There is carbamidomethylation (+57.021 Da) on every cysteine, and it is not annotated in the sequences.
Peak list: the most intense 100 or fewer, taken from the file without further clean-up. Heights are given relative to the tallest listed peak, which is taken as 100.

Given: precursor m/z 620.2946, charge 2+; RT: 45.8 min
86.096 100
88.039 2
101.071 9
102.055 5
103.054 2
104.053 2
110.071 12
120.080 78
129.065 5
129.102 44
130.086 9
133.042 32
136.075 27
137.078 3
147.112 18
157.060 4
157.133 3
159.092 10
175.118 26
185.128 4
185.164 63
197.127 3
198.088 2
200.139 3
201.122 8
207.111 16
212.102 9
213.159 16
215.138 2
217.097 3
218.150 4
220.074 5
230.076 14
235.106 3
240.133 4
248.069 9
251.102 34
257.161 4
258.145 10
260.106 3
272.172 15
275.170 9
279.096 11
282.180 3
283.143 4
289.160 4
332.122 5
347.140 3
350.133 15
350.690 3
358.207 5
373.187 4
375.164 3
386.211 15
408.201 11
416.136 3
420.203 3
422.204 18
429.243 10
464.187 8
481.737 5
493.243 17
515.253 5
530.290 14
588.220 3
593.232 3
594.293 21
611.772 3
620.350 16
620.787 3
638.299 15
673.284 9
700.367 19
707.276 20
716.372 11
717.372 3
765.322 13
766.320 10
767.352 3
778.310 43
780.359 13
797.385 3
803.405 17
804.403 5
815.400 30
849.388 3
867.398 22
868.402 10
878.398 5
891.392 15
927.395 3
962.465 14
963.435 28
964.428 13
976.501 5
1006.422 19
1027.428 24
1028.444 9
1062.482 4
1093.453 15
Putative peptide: IVCSWTAM(ox)QK 0.99
Elemental formula: C53H86N14O16S2
Matched intensity: 43%
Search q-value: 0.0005
Precursor neutral mass: 1238.575 Da
Fragment assignments: 86.10 Imm-L/I, 101.07 Imm-Q, 104.05 Imm-M, 129.10 y(1)-H2O, 130.09 y(1)-NH3, 133.04 Imm-C(cam), 147.11 y(1), 159.09 Imm-W, 185.16 a(2), 213.16 b(2), 257.16 y(2)-H2O, 258.15 y(2)-NH3, 275.17 y(2), 358.21 y(3)-CH4SO, 373.19 b(3), 375.16 int. SWT, 422.20 y(3), 429.24 y(4)-CH4SO, 493.24 y(4), 530.29 y(5)-CH4SO, 594.29 y(5), 716.37 y(6)-CH4SO, 717.37 y(6)-CH4SO 13C, 803.41 y(7)-CH4SO, 804.40 y(7)-CH4SO 13C, 849.39 y(7)-H2O, 867.40 y(7), 868.40 y(7) 13C, 963.44 y(8)-CH4SO, 1027.43 y(8)

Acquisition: The sample was obtained from Mytilus edulis. The proteins were cleaved with trypsin. Tandem mass spectra were obtained on Q Exactive.